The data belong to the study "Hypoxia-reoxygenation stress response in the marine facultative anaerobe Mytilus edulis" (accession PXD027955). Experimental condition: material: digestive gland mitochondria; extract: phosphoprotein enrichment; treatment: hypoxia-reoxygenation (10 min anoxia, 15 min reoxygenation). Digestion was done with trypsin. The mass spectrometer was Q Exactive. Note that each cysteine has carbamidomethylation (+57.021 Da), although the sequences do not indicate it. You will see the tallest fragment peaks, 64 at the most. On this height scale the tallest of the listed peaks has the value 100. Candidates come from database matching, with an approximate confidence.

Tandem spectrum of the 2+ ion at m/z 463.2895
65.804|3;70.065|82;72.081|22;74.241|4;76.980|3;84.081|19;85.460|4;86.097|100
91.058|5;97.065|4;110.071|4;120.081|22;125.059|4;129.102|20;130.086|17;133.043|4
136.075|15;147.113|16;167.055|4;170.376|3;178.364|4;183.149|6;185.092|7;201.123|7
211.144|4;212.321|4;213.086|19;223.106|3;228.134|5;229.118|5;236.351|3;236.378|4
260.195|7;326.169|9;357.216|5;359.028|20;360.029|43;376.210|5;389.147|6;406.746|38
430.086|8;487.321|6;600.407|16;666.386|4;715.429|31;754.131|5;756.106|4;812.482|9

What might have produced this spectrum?
LPDLLNIK (0.99)

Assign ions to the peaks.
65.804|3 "?";70.065|82 "imm. P";72.081|22 "?";74.241|4 "?";76.980|3 "?";84.081|19 "imm. K-NH3";85.460|4 "?";86.097|100 "imm. L/I"
91.058|5 "?";97.065|4 "?";110.071|4 "?";120.081|22 "?";125.059|4 "?";129.102|20 "y1-H2O";130.086|17 "y1-NH3";133.043|4 "?"
136.075|15 "?";147.113|16 "y1";167.055|4 "?";170.376|3 "?";178.364|4 "?";183.149|6 "a2";185.092|7 "int. PD-CO";201.123|7 "int. DL-CO"
211.144|4 "b2";212.321|4 "?";213.086|19 "int. PD";223.106|3 "?";228.134|5 "int. LN";229.118|5 "int. DL";236.351|3 "?";236.378|4 "?"
260.195|7 "y2";326.169|9 "b3";357.216|5 "y3-NH3";359.028|20 "?";360.029|43 "?";376.210|5 "?";389.147|6 "?";406.746|38 "y7++"
430.086|8 "?";487.321|6 "y4";600.407|16 "y5";666.386|4 "b6";715.429|31 "y6";754.131|5 "?";756.106|4 "?";812.482|9 "y7"

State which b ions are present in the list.
b2, b3 and b6.

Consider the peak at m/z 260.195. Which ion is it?
m/z: 260.195 | Ion: y2 | Description: the last 2 residues (IK), charge 1+

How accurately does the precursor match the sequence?
Using the theoretical m/z of 463.2895, one obtains an error of 0.0 ppm.